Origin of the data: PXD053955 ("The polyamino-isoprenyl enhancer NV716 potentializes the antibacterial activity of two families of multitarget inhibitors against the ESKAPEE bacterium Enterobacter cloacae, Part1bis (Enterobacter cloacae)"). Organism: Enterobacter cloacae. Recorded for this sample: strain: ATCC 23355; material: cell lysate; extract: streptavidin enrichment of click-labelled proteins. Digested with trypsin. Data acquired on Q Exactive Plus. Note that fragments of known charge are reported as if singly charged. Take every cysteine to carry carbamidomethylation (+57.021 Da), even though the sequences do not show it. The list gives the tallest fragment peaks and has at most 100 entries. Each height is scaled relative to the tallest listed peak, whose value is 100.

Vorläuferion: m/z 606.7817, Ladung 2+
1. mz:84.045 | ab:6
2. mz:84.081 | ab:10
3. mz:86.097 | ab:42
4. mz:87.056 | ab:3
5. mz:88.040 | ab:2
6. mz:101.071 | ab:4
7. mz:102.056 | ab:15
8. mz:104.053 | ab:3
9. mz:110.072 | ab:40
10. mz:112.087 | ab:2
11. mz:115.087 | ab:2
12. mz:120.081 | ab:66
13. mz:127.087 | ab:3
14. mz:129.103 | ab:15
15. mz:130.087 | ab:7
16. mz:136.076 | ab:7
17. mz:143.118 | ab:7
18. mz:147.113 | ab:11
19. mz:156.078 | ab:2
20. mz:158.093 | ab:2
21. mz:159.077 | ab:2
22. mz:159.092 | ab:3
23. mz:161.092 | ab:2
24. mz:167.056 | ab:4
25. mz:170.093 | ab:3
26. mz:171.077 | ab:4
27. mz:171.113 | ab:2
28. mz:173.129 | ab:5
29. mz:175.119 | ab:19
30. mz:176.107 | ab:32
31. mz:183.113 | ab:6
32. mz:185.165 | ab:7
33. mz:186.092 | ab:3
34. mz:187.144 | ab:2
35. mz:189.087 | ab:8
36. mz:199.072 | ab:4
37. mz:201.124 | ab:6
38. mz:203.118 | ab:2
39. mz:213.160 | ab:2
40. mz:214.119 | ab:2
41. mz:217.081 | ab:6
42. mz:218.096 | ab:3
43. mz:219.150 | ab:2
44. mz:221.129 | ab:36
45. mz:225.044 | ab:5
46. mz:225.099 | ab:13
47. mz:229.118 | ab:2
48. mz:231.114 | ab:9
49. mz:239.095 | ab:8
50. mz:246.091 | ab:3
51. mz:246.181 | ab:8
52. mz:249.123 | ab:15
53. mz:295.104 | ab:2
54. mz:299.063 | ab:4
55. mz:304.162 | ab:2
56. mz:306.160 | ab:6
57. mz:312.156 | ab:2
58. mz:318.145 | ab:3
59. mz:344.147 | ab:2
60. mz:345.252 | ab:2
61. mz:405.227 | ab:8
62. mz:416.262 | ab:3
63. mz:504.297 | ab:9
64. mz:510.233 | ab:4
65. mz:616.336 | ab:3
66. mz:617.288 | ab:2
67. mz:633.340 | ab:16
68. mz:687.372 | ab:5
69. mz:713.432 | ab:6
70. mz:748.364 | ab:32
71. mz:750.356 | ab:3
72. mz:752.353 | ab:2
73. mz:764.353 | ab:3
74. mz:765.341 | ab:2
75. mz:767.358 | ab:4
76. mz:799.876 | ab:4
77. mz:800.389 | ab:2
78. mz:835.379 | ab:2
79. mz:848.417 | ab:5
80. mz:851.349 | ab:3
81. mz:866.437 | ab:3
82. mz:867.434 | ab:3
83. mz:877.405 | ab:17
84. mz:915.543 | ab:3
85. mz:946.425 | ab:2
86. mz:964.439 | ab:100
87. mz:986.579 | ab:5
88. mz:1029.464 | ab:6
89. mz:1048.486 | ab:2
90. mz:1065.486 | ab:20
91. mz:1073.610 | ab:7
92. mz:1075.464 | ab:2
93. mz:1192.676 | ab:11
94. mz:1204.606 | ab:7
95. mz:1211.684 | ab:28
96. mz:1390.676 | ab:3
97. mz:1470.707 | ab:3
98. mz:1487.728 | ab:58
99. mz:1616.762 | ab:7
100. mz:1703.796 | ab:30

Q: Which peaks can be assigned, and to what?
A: 84.045 imm(E-H2O), 88.040 imm(D), 102.056 imm(E), 104.053 imm(M), 112.087 imm(R-NH3), 120.081 imm(F), 158.093 y1-NH3, 175.119 y1, 221.129 a2, 231.114 b2-H2O, 249.123 b2, 306.160 y2, 318.145 b3-H2O, 344.147 int. DEV, 405.227 y3, 504.297 y4, 633.340 y5, 748.364 y6, 877.405 y7, 946.425 y8-H2O, 964.439 y8, 1065.486 y9

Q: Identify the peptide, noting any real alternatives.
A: FTSEDEVVMR
Estimated probability: 0.99

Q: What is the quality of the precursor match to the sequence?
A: Compared with the calculated m/z (606.7819), the error amounts to -0.3 ppm.

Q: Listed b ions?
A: b2.

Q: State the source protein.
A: NAD-dependent succinate-semialdehyde dehydrogenase (HWQ14_07460, A0A7H8UCF3), residues 398 to 407; it is shared, with other genes numbering 1.

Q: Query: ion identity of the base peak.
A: At m/z 964.439: y8, corresponding to the last 8 residues (SEDEVVMR), charge 1+.